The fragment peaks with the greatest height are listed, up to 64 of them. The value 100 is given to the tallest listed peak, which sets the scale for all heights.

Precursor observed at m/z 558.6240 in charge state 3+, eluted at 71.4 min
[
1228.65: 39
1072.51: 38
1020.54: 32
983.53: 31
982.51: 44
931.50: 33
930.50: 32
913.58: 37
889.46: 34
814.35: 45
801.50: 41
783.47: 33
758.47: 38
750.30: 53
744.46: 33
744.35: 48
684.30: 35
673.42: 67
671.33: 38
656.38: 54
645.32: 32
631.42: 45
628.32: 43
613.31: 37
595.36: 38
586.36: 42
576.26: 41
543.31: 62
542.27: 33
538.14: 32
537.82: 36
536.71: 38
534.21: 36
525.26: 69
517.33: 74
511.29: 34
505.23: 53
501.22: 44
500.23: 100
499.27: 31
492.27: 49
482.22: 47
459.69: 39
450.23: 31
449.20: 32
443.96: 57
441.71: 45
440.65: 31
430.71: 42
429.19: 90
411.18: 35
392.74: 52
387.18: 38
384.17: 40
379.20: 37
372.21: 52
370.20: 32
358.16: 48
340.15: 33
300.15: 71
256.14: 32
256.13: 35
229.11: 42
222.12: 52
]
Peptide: AEVEAIMEQLK(+43.01)ELK (25%); or AEVEAIMEQLKELK(+43.01) (15%)
The fragments leave the site open.
Observed mass: 1672.850 Da
Peak labels (first sequence):
b5	500.23
b4	429.19
b3	300.15
y5	673.42
y4-NH3	543.31
y5-NH3	656.38
y3-NH3	372.21
b7	744.35
int EVE	358.16
b5-H2O	482.22
y6	801.50
y10-NH3	1228.65
b6	613.31
b4-H2O	411.18
int EVE-H2O	340.15
y6-H2O	783.47
y7 iso1	931.50
y7	930.50

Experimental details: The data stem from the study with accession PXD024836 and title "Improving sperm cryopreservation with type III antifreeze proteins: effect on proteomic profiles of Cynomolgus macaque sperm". Experimental condition: organism: Macaca fascicularis; material: sperm. Enzyme: trypsin. These spectra were measured on timsTOF Pro.